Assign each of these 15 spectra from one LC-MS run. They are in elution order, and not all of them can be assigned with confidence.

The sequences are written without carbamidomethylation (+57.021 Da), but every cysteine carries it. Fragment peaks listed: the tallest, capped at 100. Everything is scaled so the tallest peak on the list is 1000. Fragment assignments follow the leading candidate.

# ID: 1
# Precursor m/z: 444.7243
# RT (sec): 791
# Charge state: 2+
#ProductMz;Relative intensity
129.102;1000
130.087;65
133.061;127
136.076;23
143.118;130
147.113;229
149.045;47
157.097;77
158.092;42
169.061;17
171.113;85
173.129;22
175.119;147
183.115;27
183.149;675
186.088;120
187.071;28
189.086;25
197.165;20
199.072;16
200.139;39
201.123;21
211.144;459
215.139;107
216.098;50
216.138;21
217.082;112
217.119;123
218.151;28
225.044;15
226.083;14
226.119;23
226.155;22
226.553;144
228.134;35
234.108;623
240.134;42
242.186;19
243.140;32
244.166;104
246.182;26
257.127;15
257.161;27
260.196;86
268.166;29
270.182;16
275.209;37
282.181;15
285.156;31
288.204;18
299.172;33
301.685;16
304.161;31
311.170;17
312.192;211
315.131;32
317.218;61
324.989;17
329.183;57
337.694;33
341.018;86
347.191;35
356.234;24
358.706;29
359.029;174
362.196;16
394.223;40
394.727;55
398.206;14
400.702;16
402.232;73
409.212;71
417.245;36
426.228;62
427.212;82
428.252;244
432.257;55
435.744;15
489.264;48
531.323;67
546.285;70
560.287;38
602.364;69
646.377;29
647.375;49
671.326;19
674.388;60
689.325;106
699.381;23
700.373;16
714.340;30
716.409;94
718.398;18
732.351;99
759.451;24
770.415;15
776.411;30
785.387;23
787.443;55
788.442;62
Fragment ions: 129.102 [a2], 130.087 [y1-NH3], 147.113 [y1], 157.097 [b2], 402.232 [y4], 489.264 [y5], 714.340 [y7-H2O], 732.351 [y7]
Proposed sequence: GVENSPGTK - 95%
Another precursor seems to contribute: VANAVKER (2+, m/z 443.76): 171.113 [b2], 175.119 [y1], 285.156 [b3], 304.161 [y2], 432.257 [y3], 531.323 [y4], 602.364 [y5], 787.443 [y7]

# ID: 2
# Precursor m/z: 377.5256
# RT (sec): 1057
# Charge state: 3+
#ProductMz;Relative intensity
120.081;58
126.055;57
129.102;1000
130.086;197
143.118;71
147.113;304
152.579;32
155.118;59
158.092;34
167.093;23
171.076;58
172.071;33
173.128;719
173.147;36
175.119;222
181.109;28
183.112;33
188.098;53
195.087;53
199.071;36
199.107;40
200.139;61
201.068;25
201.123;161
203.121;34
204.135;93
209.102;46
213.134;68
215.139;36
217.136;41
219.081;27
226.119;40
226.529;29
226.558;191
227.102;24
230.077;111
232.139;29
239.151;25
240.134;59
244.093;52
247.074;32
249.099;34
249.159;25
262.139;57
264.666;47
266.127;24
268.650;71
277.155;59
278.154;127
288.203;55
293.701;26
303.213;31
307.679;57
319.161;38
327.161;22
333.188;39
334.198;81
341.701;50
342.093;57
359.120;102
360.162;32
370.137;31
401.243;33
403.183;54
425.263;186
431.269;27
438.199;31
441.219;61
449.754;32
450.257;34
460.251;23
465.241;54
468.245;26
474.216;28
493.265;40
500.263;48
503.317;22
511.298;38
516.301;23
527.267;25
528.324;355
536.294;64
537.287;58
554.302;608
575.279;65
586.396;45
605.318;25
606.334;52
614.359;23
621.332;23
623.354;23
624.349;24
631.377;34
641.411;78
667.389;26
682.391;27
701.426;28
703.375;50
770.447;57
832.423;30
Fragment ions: 158.092 [y1-NH3], 175.119 [y1], 219.081 [a2], 247.074 [b2], 264.666 [y4++], 303.213 [y2], 431.269 [y3], 500.263 [y8++], 511.298 [y4-NH3], 528.324 [y4], 641.411 [y5], 770.447 [y6]
Proposed sequence: MDNELPQKR - 90%

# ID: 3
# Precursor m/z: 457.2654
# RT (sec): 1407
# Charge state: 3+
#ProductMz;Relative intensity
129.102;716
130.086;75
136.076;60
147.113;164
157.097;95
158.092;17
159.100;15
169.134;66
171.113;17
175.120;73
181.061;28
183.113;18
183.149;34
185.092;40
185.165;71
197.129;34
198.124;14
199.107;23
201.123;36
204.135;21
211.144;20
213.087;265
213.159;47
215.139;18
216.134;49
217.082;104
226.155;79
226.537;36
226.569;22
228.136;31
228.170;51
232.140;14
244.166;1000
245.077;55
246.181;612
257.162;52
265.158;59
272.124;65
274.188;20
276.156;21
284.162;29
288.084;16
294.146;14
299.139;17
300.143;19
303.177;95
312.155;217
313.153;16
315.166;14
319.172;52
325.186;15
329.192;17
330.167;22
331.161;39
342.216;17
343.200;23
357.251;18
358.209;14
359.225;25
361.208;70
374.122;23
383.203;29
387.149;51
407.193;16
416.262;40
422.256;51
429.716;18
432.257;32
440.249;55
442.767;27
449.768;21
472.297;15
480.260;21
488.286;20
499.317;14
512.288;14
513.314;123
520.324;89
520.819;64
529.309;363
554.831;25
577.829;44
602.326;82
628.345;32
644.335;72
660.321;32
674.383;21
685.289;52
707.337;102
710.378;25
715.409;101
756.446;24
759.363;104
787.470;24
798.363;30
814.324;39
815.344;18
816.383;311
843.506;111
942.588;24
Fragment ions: 158.092 [y1-NH3], 175.120 [y1], 198.124 [b2-H2O], 199.107 [b2-NH3], 216.134 [b2], 313.153 [b3-H2O], 331.161 [b3], 342.216 [y3-NH3], 358.209 [y6++], 422.256 [y7++], 488.286 [y4], 577.829 [y10++], 602.326 [y5], 715.409 [y6], 843.506 [y7]
Proposed sequence: SKDPVKINEAIR - 90%
Another precursor seems to contribute: VGDDPIGSR (2+, m/z 458.23): 157.097 [b2], 272.124 [b3], 319.172 [y3], 387.149 [b4], 432.257 [y4], 529.309 [y5], 644.335 [y6], 759.363 [y7], 816.383 [y8]

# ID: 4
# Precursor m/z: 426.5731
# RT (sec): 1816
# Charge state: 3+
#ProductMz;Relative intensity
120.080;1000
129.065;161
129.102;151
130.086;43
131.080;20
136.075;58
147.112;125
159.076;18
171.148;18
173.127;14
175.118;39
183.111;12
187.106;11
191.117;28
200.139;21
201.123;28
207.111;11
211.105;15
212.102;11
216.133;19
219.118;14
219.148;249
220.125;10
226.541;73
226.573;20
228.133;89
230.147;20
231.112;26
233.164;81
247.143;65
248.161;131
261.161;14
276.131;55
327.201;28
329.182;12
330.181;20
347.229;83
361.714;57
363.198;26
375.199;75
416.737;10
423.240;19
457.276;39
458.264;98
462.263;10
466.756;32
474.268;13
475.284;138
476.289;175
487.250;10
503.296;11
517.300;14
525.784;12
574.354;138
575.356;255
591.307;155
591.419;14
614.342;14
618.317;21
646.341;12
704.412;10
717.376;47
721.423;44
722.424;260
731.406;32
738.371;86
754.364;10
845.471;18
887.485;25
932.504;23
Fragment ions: 120.080 [immonium F], 129.102 [y1-H2O], 130.086 [y1-NH3], 147.112 [y1], 219.148 [a2], 247.143 [b2], 329.182 [KAE internal], 423.240 [y7++], 466.756 [y8++], 517.300 [y4], 646.341 [y5], 717.376 [y6], 845.471 [y7], 932.504 [y8]
Proposed sequence: FVVSKAEIQEK - 99%

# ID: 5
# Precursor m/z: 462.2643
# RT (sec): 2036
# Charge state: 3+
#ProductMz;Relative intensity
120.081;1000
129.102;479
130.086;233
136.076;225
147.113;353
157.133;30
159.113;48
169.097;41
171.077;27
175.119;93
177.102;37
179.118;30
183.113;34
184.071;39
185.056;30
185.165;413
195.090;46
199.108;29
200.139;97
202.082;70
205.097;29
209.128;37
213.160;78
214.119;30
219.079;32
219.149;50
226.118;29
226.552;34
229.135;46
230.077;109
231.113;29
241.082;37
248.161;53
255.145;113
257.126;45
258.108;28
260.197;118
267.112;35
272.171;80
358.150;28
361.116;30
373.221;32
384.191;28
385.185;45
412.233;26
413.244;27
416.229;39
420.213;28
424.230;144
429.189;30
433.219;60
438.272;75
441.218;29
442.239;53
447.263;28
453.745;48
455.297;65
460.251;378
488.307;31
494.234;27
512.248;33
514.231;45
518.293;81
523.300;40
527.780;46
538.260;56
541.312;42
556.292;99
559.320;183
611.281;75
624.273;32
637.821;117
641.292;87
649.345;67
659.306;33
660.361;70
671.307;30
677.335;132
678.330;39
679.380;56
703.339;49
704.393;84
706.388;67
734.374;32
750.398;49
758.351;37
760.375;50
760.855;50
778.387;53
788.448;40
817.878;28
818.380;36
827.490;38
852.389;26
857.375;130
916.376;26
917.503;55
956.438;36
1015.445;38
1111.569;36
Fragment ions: 129.102 [y1-H2O], 130.086 [y1-NH3], 147.113 [y1], 219.149 [b4-H2O++], 438.272 [b4-NH3], 455.297 [b4], 518.293 [y5], 704.393 [y7]
Proposed sequence: KLVNPESVASNVK - 90%
Another precursor seems to contribute: NLGFVGEETHER (3+, m/z 463.22): 175.119 [y1], 441.218 [y3], 671.307 [y5], 857.375 [y7], 956.438 [y8]

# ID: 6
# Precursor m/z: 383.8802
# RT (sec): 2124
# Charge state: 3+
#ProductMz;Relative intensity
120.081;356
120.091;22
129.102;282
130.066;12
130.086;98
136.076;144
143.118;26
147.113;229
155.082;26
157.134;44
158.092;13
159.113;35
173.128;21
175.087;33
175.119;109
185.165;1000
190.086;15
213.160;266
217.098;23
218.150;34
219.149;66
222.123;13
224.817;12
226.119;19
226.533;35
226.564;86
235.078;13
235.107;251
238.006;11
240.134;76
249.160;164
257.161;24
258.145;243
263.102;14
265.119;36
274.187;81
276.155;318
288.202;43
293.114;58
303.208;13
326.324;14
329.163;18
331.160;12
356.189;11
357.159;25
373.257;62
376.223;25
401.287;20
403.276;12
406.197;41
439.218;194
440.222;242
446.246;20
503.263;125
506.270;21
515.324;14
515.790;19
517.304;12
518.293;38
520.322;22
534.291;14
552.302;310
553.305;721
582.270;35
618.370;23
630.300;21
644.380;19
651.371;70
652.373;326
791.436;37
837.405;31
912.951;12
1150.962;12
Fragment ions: 120.081 [immonium F], 157.134 [a2], 158.092 [y1-NH3], 175.119 [y1], 257.161 [y2-NH3], 258.145 [b5++], 274.187 [y2], 373.257 [y3], 520.322 [y4], 630.300 [b6], 837.405 [y7]
Proposed sequence: ALKDSDFVVR - 90%

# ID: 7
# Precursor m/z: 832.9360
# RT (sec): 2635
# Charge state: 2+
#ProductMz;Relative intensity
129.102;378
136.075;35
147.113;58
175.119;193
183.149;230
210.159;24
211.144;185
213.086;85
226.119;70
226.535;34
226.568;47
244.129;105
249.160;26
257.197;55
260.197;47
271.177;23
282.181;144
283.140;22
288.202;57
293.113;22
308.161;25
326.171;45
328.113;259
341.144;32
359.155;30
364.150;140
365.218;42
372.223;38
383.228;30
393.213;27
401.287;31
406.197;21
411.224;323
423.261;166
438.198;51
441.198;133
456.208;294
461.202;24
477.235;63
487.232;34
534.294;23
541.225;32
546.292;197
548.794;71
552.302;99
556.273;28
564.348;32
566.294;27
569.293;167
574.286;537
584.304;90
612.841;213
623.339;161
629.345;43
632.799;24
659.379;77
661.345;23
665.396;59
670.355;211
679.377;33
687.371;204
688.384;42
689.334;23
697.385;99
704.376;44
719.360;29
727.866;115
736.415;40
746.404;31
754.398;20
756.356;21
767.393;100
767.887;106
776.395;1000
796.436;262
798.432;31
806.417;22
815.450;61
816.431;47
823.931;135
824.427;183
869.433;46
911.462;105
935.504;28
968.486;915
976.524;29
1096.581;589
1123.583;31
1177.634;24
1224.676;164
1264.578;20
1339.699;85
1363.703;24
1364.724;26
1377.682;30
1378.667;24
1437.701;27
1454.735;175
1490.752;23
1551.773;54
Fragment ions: 136.075 [immonium Y], 175.119 [y1], 183.149 [a2], 211.144 [b2], 213.086 [PD internal], 244.129 [DK internal], 257.197 [KK internal], 271.177 [y2-NH3], 288.202 [y2], 308.161 [b3-H2O], 326.171 [b3], 328.113 [PDD internal], 359.155 [DDK internal], 372.223 [DKK internal], 401.287 [y3], 441.198 [b4], 456.208 [PDDK internal], 548.794 [y9++], 564.348 [y4], 569.293 [b5], 584.304 [PDDKK internal], 612.841 [y10++], 632.799 [b11++], 661.345 [y11-H2O++], 665.396 [y5], 670.355 [y11++], 679.377 [b6-H2O], 689.334 [b12++], 697.385 [b6], 719.360 [y12-NH3++], 727.866 [y12++], 767.393 [y13-H2O++], 767.887 [y13-NH3++], 776.395 [y13++], 796.436 [y6], 823.931 [precursor-H2O++], 824.427 [precursor-NH3++], 869.433 [b8], 911.462 [y7], 968.486 [y8], 1096.581 [y9], 1224.676 [y10], 1264.578 [b11], 1339.699 [y11], 1377.682 [b12], 1437.701 [y12-NH3], 1454.735 [y12], 1490.752 [b13], 1551.773 [y13]
Proposed sequence: IPDDKKGDMTYILR - 99%

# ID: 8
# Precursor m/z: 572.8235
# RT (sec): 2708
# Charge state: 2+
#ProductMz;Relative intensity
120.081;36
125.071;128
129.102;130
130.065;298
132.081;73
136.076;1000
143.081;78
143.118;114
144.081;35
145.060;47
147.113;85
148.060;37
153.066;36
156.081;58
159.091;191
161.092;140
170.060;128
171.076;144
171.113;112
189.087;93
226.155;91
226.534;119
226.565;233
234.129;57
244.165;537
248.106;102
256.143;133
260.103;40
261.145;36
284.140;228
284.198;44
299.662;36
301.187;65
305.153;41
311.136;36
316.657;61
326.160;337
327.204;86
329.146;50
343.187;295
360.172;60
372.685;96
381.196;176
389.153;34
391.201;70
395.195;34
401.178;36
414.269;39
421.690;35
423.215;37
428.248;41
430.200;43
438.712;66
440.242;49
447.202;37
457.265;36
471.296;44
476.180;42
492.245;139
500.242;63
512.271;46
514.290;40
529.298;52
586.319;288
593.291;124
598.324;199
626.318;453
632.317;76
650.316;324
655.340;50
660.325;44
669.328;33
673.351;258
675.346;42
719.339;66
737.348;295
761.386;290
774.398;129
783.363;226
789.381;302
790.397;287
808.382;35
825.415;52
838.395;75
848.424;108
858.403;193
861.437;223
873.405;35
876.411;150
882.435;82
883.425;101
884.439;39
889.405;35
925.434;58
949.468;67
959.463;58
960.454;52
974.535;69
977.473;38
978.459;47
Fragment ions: 129.102 [y1-H2O], 143.118 [a2], 147.113 [y1], 171.113 [b2], 284.198 [b3], 343.187 [y7-H2O++], 414.269 [y4], 471.296 [y5], 861.437 [y9], 974.535 [y10]
Proposed sequence: AVIASTMGPGIK - 90%
Another precursor seems to contribute: WRPWYSTSGTTM(ox)PK (3+, m/z 571.94): 244.165 [y2], 391.201 [y3], 440.242 [b3], 492.245 [y4], 593.291 [y5], 626.318 [b4], 650.316 [y6], 737.348 [y7], 789.381 [b5], 838.395 [y8], 876.411 [b6], 925.434 [y9]

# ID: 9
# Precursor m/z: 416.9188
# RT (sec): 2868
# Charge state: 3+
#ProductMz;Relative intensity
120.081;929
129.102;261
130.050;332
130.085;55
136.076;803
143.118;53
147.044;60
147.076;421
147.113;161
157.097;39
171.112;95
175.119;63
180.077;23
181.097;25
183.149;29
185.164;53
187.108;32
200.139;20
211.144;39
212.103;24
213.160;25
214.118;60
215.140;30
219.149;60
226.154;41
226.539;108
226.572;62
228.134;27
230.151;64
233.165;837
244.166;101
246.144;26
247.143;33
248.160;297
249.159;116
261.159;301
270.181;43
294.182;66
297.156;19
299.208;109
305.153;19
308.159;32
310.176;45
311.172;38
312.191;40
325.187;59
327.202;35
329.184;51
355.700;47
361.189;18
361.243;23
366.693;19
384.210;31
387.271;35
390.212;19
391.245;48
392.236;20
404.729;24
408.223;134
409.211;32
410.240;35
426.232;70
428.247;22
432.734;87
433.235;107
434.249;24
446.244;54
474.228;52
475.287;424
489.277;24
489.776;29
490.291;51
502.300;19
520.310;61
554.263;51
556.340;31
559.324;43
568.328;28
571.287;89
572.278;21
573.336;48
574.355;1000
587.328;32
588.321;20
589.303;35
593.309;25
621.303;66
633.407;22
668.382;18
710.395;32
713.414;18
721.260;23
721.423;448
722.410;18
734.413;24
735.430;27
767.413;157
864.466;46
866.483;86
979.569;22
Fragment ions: 143.118 [a2], 171.112 [b2], 175.119 [y1], 270.181 [b3], 355.700 [y6++], 384.210 [y7++], 387.271 [y3], 490.291 [y9++], 502.300 [y4], 559.324 [y11-H2O++], 568.328 [y11++], 573.336 [y5], 710.395 [y6], 767.413 [y7], 866.483 [y8], 979.569 [y9]
Proposed sequence: IGVIVGHADIVR - 90%
Another precursor seems to contribute: LFVGGITK (2+, m/z 417.76): 147.113 [y1], 248.160 [y2], 261.159 [b2], 361.243 [y3], 475.287 [y5], 574.355 [y6], 721.423 [y7]

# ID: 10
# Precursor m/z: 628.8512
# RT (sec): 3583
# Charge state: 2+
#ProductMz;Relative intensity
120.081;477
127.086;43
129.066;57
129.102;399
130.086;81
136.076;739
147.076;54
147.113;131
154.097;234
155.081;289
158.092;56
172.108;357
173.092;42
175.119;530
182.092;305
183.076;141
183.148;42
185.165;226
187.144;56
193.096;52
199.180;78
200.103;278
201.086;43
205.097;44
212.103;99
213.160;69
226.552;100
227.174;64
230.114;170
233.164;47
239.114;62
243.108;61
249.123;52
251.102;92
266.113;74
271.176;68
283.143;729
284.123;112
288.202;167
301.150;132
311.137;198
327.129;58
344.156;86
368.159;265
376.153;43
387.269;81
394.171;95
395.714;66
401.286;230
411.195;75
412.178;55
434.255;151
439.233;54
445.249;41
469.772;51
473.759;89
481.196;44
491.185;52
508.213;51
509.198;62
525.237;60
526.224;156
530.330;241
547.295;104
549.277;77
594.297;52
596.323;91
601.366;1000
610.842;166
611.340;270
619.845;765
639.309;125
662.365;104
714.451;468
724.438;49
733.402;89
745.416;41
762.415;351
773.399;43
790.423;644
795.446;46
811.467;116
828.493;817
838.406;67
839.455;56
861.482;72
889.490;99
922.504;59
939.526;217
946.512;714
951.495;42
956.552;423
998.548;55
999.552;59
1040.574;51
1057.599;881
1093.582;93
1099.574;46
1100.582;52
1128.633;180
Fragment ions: 155.081 [AT-H2O internal], 158.092 [y1-NH3], 172.108 [a2], 173.092 [AT internal], 175.119 [y1], 182.092 [b2-H2O], 183.076 [b2-NH3], 199.180 [IL-CO internal], 200.103 [b2], 201.086 [AE internal], 212.103 [TQ-H2O internal], 227.174 [IL internal], 230.114 [TQ internal], 243.108 [QN internal], 271.176 [y2-NH3], 283.143 [b3-H2O], 284.123 [b3-NH3], 288.202 [y2], 301.150 [b3], 344.156 [TQN internal], 401.286 [y3], 411.195 [b4-H2O], 412.178 [b4-NH3], 469.772 [y8-H2O++], 525.237 [b5-H2O], 526.224 [b5-NH3], 530.330 [y4], 601.366 [y5], 619.845 [precursor-H2O++], 639.309 [b6-NH3], 714.451 [y6], 811.467 [y7-NH3], 828.493 [y7], 838.406 [b8-H2O], 939.526 [y8-NH3], 951.495 [b9-H2O], 956.552 [y8], 1040.574 [y9-NH3], 1057.599 [y9], 1128.633 [y10]
Proposed sequence: QATQNIAEILR - 99%

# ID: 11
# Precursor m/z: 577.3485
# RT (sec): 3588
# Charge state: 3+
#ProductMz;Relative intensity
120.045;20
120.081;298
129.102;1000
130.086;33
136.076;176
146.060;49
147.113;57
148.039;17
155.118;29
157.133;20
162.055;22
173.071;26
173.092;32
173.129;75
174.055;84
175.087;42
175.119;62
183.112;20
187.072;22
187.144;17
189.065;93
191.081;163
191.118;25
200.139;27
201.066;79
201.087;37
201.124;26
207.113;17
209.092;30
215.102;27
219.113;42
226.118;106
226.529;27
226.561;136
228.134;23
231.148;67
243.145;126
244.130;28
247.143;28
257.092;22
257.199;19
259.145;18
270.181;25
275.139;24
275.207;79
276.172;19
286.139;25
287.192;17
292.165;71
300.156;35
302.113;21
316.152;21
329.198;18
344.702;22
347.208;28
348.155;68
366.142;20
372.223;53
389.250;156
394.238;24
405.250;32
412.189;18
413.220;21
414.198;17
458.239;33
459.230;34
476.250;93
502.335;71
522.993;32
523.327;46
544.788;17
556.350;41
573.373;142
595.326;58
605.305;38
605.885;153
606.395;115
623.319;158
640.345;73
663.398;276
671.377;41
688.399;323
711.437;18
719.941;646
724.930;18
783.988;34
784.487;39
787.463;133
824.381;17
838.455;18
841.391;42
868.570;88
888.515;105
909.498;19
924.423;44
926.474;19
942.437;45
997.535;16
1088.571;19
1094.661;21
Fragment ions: 136.076 [immonium Y], 175.119 [y1], 270.181 [VVA internal], 275.139 [b2-NH3], 292.165 [b2], 405.250 [b3], 522.993 [y14+++], 523.327 [y14+++ isotope], 556.350 [y10++], 605.885 [y11++], 663.398 [y12++], 719.941 [y13++], 783.988 [y14++], 784.487 [y14++ isotope], 1094.661 [y10-NH3]
Proposed sequence: YKIDVSRPIITVVAR - 50%; alternatively YKIDVSRPLITVVAR - 50%

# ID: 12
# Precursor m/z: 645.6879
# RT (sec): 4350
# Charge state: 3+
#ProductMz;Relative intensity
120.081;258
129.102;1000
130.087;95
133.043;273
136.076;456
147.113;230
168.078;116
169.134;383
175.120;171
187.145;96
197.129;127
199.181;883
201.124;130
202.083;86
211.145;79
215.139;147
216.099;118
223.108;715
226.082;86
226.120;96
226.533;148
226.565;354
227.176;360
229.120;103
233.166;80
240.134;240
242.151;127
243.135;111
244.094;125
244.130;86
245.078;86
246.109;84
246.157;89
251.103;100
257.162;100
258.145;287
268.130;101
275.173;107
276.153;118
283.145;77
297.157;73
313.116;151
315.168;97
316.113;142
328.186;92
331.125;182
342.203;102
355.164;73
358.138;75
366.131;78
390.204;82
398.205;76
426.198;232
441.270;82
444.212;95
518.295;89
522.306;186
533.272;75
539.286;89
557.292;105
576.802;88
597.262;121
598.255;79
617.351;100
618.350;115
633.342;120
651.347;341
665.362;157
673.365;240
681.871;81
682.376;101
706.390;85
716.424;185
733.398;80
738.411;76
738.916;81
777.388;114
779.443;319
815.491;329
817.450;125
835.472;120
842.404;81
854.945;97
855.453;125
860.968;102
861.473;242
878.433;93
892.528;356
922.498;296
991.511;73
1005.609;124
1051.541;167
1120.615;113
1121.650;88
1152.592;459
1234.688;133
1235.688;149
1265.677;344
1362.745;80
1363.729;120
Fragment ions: 120.081 [immonium F], 129.102 [y1-H2O], 130.087 [y1-NH3], 147.113 [y1], 199.181 [a2], 227.176 [b2], 257.162 [y2-H2O], 258.145 [y2-NH3], 275.173 [y2], 297.157 [NSI-H2O internal], 313.116 [ENS-H2O internal], 315.168 [NSI internal], 331.125 [ENS internal], 390.204 [y3], 444.212 [LENS internal], 518.295 [y4], 539.286 [b5-H2O], 557.292 [b5], 576.802 [y10++], 633.342 [y11++], 665.362 [y5], 733.398 [y13++], 817.450 [y7-H2O], 835.472 [y7], 854.945 [y15++], 855.453 [y15++ isotope], 922.498 [y8], 1051.541 [y9], 1152.592 [y10], 1265.677 [y11]
Proposed sequence: ILENSIITESGIFKDQK - 99%

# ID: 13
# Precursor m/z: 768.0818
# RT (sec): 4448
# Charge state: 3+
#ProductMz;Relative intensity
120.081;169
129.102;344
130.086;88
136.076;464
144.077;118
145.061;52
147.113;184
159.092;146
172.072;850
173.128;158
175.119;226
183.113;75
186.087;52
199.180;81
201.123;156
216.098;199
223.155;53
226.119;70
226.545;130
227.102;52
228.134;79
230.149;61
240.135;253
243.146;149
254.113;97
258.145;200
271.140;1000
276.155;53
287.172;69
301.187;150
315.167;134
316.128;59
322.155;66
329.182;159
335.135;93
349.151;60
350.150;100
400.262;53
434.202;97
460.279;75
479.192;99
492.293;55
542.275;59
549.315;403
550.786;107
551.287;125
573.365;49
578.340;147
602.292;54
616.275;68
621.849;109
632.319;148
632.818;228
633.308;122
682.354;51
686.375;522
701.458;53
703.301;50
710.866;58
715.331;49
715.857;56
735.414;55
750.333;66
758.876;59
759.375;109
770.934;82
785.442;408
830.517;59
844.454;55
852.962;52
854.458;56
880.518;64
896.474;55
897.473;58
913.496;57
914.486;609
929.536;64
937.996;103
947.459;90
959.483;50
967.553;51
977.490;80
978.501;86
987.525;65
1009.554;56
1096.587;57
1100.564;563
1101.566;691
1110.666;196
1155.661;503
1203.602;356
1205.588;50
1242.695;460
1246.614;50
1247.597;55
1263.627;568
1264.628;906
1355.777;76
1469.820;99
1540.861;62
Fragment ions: 129.102 [y1-H2O], 130.086 [y1-NH3], 136.076 [immonium Y], 147.113 [y1], 173.128 [a2], 183.113 [b2-H2O], 201.123 [b2], 216.098 [SGA internal], 228.134 [GAV internal], 230.149 [a3], 240.135 [b3-H2O], 258.145 [b3], 271.140 [VGN internal], 276.155 [y2], 301.187 [a4], 315.167 [NIS internal], 329.182 [b4], 335.135 [GNY internal], 349.151 [NYA internal], 434.202 [VGNY internal], 460.279 [y4], 573.365 [y5], 578.340 [y10++], 621.849 [y11++], 701.458 [y6], 735.414 [y13++], 770.934 [y14++], 937.996 [y17++], 947.459 [b10], 987.525 [y18++], 1155.661 [y10], 1242.695 [y11], 1355.777 [y12], 1469.820 [y13], 1540.861 [y14]
Proposed sequence: LSGAVGNYANISPEVEKIALEK - 99%

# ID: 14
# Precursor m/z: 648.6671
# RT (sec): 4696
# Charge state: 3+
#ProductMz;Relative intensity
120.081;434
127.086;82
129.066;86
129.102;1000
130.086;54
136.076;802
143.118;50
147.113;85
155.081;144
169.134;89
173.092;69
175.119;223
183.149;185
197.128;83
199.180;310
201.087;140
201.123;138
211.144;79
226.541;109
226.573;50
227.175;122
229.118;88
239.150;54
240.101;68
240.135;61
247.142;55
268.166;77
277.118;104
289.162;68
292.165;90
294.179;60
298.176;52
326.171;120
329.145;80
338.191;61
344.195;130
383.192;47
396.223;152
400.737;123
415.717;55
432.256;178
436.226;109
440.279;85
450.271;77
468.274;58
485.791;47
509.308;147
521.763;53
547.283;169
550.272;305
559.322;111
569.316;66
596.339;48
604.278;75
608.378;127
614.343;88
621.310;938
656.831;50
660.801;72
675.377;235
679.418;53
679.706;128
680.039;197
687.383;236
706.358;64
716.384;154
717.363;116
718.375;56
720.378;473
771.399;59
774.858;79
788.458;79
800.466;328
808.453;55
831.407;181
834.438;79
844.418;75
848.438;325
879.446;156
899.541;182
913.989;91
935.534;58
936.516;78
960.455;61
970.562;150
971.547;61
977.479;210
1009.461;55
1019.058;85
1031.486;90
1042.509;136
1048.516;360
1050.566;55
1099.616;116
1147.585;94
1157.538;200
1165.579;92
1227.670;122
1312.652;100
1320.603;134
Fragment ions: 120.081 [b2-H2O++], 175.119 [y1], 239.150 [b2-H2O], 240.135 [b2-NH3], 338.191 [y6++], 432.256 [y4], 468.274 [y8++], 547.283 [y5], 656.831 [y11++], 675.377 [y6], 706.358 [y12++], 788.458 [y7], 844.418 [y14++], 935.534 [y8], 1009.461 [b8], 1050.566 [y9], 1147.585 [y10-H2O], 1165.579 [y10], 1312.652 [y11]
Proposed sequence: KQFEVFDDFIKDVGTR - 99%

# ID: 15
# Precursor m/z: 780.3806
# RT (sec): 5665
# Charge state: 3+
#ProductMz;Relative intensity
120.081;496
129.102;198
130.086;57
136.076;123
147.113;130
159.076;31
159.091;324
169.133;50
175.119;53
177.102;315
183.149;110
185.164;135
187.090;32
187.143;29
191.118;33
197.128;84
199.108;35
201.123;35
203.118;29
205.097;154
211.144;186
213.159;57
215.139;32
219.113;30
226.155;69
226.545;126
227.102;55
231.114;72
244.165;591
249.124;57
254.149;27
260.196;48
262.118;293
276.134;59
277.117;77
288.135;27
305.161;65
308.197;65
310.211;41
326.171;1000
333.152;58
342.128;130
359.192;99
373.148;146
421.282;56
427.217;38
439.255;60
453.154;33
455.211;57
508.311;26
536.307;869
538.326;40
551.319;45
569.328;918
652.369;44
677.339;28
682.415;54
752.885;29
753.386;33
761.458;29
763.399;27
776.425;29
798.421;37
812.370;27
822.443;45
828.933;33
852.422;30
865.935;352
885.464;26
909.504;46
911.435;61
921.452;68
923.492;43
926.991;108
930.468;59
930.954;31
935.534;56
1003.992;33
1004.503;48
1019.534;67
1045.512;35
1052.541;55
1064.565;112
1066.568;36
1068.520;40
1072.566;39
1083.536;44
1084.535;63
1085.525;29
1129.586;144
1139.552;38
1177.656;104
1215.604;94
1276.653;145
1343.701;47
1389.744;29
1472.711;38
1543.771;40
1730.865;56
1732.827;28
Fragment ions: 120.081 [immonium F], 129.102 [y1-H2O], 130.086 [y1-NH3], 136.076 [immonium Y], 147.113 [y1], 177.102 [a2], 187.090 [b2-H2O], 205.097 [b2], 260.196 [y2], 262.118 [b3], 276.134 [FGA internal], 305.161 [a4], 333.152 [b4], 342.128 [PED internal], 455.211 [PEDI internal], 508.311 [y4], 652.369 [y6], 752.885 [y13++], 753.386 [y13++ isotope], 763.399 [y7-H2O], 865.935 [y15++], 909.504 [y8], 921.452 [y16-H2O++], 1003.992 [y17++], 1072.566 [y9], 1129.586 [y10], 1276.653 [y11], 1389.744 [y12], 1730.865 [y15]
Proposed sequence: GFGAFEPEDIFGYKESGTFLK - 99%
Another precursor seems to contribute: DAWIPVIAEKYEFVNSTTVR (3+, m/z 780.07): 175.119 [y1], 373.148 [b3], 776.425 [y7], 923.492 [y8], 1052.541 [y9], 1215.604 [y10], 1343.701 [y11], 1543.771 [y13]

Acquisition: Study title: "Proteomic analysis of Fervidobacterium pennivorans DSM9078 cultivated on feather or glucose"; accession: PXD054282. Organism of origin: Fervidobacterium pennivorans DSM 9078. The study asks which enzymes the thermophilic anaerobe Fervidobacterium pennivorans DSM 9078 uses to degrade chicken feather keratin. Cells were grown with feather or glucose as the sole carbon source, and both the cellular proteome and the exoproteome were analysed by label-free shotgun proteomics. Recorded for this sample: strain: DSM 9078; genome: CP003260. Enzyme used for proteolysis: trypsin. What were the spectra measured on? Orbitrap Exploris 480.